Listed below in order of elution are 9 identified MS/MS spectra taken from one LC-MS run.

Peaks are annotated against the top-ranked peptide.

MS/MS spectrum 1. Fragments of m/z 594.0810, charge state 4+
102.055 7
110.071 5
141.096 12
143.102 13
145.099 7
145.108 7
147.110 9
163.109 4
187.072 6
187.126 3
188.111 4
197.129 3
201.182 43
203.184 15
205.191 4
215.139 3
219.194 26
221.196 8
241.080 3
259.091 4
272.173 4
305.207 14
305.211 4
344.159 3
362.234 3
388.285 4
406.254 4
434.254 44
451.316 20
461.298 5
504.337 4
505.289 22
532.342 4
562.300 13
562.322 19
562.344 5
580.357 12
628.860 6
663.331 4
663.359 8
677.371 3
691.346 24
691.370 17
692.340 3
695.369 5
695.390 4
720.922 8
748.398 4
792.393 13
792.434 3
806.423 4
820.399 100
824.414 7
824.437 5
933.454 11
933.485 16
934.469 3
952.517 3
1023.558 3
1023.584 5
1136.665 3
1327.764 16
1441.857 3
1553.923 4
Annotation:
m/z 102.055: Imm-E
m/z 187.072: internal GE
m/z 241.080: internal EE-H2O
m/z 259.091: internal EE
m/z 305.211: cleaved tag
m/z 406.254: a1
m/z 434.254: b1
m/z 451.316: y1
m/z 505.289: b2
m/z 562.322: b3
m/z 562.344: y2-H2O
m/z 580.357: y2
m/z 628.860: y5(2+)
m/z 663.359: a4
m/z 677.371: y3-H2O
m/z 691.346: b4
m/z 695.390: y3
m/z 720.922: y7(2+)
m/z 806.423: y4-H2O
m/z 820.399: b5
m/z 824.437: y4
m/z 933.485: b6
m/z 1327.764: y6
m/z 1553.923: y8
Rank 1: [+304.2054]-EAGEEIIAK[+304.2054]EDEK[+304.2054]
Certainty: very strong
Elemental formula: C82[13C]21H173N24[15N]3O35

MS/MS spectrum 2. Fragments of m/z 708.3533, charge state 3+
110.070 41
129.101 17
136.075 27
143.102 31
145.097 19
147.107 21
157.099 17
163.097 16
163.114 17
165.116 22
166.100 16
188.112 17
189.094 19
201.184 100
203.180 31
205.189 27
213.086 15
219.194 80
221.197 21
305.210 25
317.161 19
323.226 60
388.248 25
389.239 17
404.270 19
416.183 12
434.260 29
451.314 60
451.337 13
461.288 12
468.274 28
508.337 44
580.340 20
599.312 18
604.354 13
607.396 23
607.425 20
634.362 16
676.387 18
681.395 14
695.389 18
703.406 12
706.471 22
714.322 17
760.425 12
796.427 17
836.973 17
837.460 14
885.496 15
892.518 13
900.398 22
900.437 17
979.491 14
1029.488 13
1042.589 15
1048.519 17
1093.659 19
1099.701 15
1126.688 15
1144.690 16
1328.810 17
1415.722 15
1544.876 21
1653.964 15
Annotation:
m/z 136.075: Imm-Y
m/z 305.210: cleaved tag
m/z 451.314: y1
m/z 468.274: b1
m/z 599.312: b2
m/z 695.389: y3
m/z 900.398: b5
Rank 1: [+304.2054]-YMDGEQLSAEDEK[+304.2054]
Certainty: strong
Elemental formula: C76[13C]14H143N21[15N]2O33S

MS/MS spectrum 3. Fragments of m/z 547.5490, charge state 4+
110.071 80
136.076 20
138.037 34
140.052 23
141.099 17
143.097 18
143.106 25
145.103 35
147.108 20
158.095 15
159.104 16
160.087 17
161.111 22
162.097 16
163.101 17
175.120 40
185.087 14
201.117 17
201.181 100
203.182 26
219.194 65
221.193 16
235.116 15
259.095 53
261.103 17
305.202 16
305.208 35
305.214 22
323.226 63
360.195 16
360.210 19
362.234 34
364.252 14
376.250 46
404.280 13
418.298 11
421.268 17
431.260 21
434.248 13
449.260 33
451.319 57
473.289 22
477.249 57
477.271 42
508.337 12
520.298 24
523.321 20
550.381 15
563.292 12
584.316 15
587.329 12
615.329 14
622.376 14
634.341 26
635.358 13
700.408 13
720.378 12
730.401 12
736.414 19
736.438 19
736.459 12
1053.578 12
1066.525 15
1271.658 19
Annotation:
m/z 110.071: Imm-H
m/z 158.095: y1-NH3
m/z 175.120: y1
m/z 305.214: cleaved tag
m/z 360.195: y3
m/z 376.250: b1
m/z 473.289: y4
m/z 523.321: b2
m/z 563.292: b8-NH3(2+)
m/z 584.316: y5-NH3
m/z 622.376: b3
m/z 720.378: b11-H2O(2+)
m/z 736.438: b4
m/z 1053.578: b7-H2O
m/z 1271.658: b9
Rank 1: [+304.2054]-AFVNPHTAEVSEQLGQR
Certainty: very strong
Elemental formula: C88[13C]7H151N28[15N]O30

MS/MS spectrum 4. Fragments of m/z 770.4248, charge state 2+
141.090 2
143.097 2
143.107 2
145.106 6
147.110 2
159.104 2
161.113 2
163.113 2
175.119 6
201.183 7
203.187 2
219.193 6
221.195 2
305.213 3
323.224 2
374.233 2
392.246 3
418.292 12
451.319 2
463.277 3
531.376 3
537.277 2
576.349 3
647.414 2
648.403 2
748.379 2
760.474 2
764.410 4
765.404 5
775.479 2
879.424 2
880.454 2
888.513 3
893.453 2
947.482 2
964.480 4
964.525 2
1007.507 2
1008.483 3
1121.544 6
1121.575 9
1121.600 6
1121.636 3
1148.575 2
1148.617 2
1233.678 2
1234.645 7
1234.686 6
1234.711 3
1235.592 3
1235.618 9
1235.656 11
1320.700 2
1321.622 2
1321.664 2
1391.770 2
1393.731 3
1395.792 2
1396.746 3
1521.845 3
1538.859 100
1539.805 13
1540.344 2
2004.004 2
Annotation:
m/z 175.119: y1
m/z 305.213: cleaved tag
m/z 392.246: b1
m/z 463.277: b2
m/z 647.414: b4
m/z 760.474: b5
m/z 893.453: y7
m/z 964.480: y8
m/z 1148.617: y10
m/z 1233.678: b9-H2O
m/z 1234.645: b9-NH3
Rank 1: [+304.2054]-SAIAIQSEFNR
Certainty: strong
Elemental formula: C60[13C]7H110N19[15N]O21

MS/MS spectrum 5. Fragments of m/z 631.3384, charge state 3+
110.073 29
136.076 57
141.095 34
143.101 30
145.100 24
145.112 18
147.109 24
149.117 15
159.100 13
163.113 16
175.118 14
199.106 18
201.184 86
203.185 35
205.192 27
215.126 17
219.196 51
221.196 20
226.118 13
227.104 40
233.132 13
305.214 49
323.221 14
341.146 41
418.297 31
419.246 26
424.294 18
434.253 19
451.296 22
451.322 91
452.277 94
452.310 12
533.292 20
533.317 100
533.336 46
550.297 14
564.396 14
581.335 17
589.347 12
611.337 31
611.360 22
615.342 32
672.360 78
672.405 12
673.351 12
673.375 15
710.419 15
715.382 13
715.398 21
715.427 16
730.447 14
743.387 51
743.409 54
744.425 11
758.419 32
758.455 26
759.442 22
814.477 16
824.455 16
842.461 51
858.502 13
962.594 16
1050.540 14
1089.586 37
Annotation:
m/z 136.076: Imm-Y
m/z 341.146: internal PEN
m/z 424.294: a1
m/z 451.322: y1
m/z 452.277: b1
m/z 611.360: y2
m/z 615.342: b2
m/z 672.360: b3
m/z 710.419: y3
m/z 743.409: b4
m/z 814.477: a5
m/z 824.455: y4
m/z 842.461: b5
m/z 1050.540: y6
Rank 1: [+304.2054]-FYGAVPENVC[+57.0215]K[+304.2054]
Certainty: very strong
Elemental formula: C72[13C]14H134N20[15N]2O23S

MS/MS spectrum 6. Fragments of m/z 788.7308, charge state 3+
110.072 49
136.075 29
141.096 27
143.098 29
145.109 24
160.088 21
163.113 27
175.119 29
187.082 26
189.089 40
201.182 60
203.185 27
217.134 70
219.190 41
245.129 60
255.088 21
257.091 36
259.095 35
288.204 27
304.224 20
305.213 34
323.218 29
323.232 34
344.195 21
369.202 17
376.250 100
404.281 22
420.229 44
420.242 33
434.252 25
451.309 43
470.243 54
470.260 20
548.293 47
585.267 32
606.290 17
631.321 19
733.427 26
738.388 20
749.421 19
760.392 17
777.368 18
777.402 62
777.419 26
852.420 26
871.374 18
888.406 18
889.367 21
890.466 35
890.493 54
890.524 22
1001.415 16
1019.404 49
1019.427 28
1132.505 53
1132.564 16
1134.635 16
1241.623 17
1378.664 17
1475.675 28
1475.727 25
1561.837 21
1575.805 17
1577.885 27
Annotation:
m/z 110.072: Imm-H
m/z 175.119: y1
m/z 305.213: cleaved tag
m/z 369.202: y3
m/z 470.243: y4
m/z 585.267: y5
m/z 1001.415: y9-H2O
m/z 1019.427: y9
m/z 1132.505: y10
m/z 1378.664: y12
m/z 1475.675: y13
m/z 1577.885: b11
Rank 1: [+304.2054]-NQTQIPFVIMTSDDTHGR
Certainty: very strong
Elemental formula: C94[13C]7H162N29[15N]O33S

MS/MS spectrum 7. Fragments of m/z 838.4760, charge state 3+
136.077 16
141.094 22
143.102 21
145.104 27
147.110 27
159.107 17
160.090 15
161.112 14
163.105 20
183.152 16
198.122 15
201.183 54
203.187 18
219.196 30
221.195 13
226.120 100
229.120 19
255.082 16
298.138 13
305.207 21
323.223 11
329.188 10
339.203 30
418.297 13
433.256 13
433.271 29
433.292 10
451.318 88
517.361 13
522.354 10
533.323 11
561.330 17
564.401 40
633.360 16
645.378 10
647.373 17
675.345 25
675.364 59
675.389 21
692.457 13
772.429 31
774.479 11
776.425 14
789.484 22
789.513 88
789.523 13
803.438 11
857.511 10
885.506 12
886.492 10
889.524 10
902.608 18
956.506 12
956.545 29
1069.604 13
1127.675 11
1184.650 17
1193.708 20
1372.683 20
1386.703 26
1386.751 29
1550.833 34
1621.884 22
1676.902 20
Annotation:
m/z 339.203: internal PQL
m/z 433.271: b1
m/z 451.318: y1
m/z 561.330: b2
m/z 564.401: y2
m/z 647.373: a3
m/z 675.364: b3
m/z 692.457: y3
m/z 772.429: b4
m/z 789.513: y4
m/z 857.511: a5
m/z 885.506: b5
m/z 902.608: y5
m/z 956.545: b6
m/z 1184.650: b8
m/z 1386.703: b10
Rank 1: [+304.2054]-QQNPLALDSDPQLPQIK[+304.2054]
Certainty: very strong
Elemental formula: C97[13C]14H185N29[15N]2O34

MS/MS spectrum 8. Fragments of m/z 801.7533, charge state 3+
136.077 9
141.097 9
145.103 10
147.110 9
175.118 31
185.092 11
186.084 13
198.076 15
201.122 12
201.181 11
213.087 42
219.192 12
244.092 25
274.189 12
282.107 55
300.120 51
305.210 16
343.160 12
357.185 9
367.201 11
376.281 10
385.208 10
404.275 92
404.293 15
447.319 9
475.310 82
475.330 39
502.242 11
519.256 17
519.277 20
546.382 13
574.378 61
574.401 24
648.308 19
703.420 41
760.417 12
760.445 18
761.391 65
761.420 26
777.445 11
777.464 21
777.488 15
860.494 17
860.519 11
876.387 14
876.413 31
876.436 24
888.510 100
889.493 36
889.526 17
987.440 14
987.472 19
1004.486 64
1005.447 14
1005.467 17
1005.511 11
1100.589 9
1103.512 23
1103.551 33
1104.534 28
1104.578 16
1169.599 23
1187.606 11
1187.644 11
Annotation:
m/z 175.118: y1
m/z 185.092: internal PD-CO
m/z 186.084: internal GQ
m/z 201.122: internal SI
m/z 213.087: internal PD
m/z 244.092: internal QD
m/z 274.189: y2
m/z 305.210: cleaved tag
m/z 343.160: internal VQD
m/z 376.281: a1
m/z 404.275: b1
m/z 447.319: a2
m/z 475.310: b2
m/z 502.242: y4-NH3
m/z 519.277: y4
m/z 546.382: a3
m/z 574.378: b3
m/z 648.308: y5
m/z 703.420: b4
m/z 760.445: b5
m/z 761.391: y6
m/z 876.413: y7
m/z 888.510: b6
m/z 987.472: y8-NH3
m/z 1004.486: y8
m/z 1100.589: b8
m/z 1103.551: y9
m/z 1169.599: b9-H2O
m/z 1187.606: b9
Rank 1: [+304.2054]-VAVEGQPDSIVQDIENMVR
Certainty: very strong
Elemental formula: C95[13C]7H171N28[15N]O35S

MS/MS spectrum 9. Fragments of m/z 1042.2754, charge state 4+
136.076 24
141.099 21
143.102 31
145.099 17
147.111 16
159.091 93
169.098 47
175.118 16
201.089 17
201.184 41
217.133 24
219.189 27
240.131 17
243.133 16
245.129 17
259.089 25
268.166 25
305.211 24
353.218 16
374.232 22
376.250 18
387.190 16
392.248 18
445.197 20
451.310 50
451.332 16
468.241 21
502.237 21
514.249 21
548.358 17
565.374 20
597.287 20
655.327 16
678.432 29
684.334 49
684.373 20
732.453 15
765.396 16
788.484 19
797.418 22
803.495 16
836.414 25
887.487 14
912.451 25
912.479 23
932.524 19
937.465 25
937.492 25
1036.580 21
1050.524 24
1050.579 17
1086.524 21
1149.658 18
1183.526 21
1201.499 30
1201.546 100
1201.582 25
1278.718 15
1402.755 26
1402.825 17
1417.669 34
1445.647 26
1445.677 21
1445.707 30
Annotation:
m/z 136.076: Imm-Y
m/z 159.091: Imm-W
m/z 268.166: internal PAV
m/z 305.211: cleaved tag
m/z 392.248: b1
m/z 451.310: y1
m/z 468.241: internal PAVAE
m/z 502.237: internal PFWA
m/z 597.287: internal PAVAEE
m/z 678.432: y3
m/z 684.334: b3
m/z 788.484: y4-H2O
m/z 797.418: b4
m/z 912.451: b5
m/z 1036.580: y6
m/z 1086.524: b7
m/z 1149.658: y7
m/z 1183.526: b8-H2O
m/z 1201.546: b8
m/z 1278.718: y8
m/z 1417.669: a10
m/z 1445.677: b10
Rank 1: [+304.2054]-SYELDSSDPFWAANGSLEFPAVAEEIETQLNK[+304.2054]
Certainty: strong
Elemental formula: C173[13C]14H281N43[15N]2O62

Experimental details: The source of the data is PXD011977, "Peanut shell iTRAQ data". The sample comes from Arachis hypogaea. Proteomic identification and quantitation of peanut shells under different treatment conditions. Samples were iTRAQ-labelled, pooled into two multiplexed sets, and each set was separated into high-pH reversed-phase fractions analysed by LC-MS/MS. Sample conditions: run type: fraction series; material: shell; extract: high-pH reversed-phase peptide fraction; itraq channels: mixed treatment conditions. Enzyme used for proteolysis: trypsin. For these measurements the instrument was TripleTOF 5600.